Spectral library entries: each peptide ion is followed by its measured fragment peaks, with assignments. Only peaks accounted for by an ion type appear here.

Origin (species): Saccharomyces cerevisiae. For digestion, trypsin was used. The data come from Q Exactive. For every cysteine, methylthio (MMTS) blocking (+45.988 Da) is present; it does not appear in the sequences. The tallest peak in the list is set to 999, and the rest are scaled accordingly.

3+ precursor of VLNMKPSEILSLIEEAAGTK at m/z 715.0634
159.076 205 internal-GT
173.091 333 internal-EA-CO
173.128 264 internal-LS-CO
185.163 263 a2
201.086 268 internal-EA
201.124 268 internal-LS
213.159 187 b2
228.135 217 internal-LN
342.202 198 b6 2+
447.255 224 y5
576.297 365 y6
705.339 999 y7
899.463 316 b8
931.502 237 y9
1012.555 800 b9
1018.539 621 y10
1125.627 278 b10
Assignment confidence: high

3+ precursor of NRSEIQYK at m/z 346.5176
74.060 148 y1 2+
84.045 166 Imm-E-H2O
84.081 438 Imm-K-NH3
86.097 999 Imm-L/I
87.055 75 a1
101.071 112 Imm-Q
102.055 53 Imm-E
112.087 27 Imm-R-NH3
129.102 323 y1-H2O
130.086 139 y1-NH3
136.076 58 Imm-Y
147.112 210 y1
254.123 30 b2-NH3
271.150 57 b2
310.175 90 y2
330.184 19 a3
358.181 48 b3
420.223 107 y3-H2O
421.206 124 y3-NH3
438.235 26 y3
459.230 77 a4
487.225 208 b4
Assignment confidence: high